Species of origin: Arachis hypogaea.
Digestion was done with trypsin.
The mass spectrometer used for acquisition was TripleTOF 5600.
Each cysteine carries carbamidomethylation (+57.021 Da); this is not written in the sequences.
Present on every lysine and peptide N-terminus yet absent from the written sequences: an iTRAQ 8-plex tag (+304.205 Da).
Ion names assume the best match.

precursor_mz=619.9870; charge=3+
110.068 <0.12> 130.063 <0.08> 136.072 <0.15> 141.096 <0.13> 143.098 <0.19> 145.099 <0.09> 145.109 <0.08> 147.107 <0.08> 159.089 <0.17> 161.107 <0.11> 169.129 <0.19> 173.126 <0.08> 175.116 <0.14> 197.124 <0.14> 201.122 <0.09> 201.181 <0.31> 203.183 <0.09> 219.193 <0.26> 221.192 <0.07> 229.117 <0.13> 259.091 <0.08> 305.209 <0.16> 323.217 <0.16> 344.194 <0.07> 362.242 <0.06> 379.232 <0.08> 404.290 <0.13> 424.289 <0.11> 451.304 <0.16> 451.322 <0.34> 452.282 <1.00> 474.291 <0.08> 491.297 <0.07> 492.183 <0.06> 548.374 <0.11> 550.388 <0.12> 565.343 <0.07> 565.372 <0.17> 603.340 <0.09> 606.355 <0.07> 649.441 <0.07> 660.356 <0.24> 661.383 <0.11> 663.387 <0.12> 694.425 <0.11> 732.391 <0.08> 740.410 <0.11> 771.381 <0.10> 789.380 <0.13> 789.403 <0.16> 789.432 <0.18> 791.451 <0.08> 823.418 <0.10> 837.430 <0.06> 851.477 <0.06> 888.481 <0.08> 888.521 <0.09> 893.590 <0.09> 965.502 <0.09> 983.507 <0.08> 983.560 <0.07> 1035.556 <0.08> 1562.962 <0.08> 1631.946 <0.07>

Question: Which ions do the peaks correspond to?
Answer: 175.116 -> y1, 474.291 -> y3, 603.340 -> y4, 660.356 -> y5, 789.380 -> y6, 888.481 -> y7, 452.282 -> b1, 606.355 -> b3, 663.387 -> b4, 823.418 -> b5, 771.381 -> y6-H2O, 424.289 -> a1, 159.089 -> Imm-W

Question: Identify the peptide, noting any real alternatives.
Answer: FPGGCFVEGEWLR, 0.99

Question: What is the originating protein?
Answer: non-reducing end alpha-L-arabinofuranosidase (Ahy_A06g028806, A0A445CRN7), residues 260 to 272; it is shared, with other genes numbering 1.

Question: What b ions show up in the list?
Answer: b1, b3, b4 and b5.